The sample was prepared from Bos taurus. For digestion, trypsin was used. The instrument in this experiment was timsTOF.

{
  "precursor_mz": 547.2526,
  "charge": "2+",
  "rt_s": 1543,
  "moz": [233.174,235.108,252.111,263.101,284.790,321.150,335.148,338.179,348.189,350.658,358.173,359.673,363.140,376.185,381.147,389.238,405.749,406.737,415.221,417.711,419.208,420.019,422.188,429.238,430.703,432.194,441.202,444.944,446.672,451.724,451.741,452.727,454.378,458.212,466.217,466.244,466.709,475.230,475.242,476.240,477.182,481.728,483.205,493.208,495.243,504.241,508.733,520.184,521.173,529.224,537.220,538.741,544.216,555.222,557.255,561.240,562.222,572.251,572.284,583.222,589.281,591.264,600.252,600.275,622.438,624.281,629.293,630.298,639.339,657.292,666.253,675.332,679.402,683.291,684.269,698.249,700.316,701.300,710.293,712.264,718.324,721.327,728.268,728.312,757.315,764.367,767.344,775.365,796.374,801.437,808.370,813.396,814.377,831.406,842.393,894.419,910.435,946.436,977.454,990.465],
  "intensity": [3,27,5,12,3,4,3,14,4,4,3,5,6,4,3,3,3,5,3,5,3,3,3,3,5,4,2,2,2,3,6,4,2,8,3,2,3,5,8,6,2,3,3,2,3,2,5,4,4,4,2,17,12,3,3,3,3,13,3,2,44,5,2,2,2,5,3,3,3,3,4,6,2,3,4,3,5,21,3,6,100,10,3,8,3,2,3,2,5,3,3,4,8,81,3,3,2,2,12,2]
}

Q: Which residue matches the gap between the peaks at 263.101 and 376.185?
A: The match is leucine or isoleucine (L/I): gap 113.084, residue mass 113.084.

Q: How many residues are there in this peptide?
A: Its length is 8 residues.

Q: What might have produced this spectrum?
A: DFLENHYR
Confidence in the match: very high

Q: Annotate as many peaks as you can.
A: 235.108 -> a2; 263.101 -> b2; 338.179 -> y2; 348.189 -> a3; 350.658 -> y5-H2O++; 358.173 -> b3-H2O; 363.140 -> internal ENH-H2O; 376.185 -> b3; 381.147 -> internal ENH; 458.212 -> y3-NH3; 475.242 -> y3; 504.241 -> internal FLEN; 538.741 -> prec-NH3++; 544.216 -> internal ENHY; 572.251 -> y4-NH3; 589.281 -> y4; 700.316 -> y5-H2O; 701.300 -> y5-NH3; 718.324 -> y5; 813.396 -> y6-H2O; 814.377 -> y6-NH3; 831.406 -> y6

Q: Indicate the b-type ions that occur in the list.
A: b2 and b3.

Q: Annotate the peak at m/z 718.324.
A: The m/z 718.324 peak is y5, meaning the last 5 residues (ENHYR), charge 1+.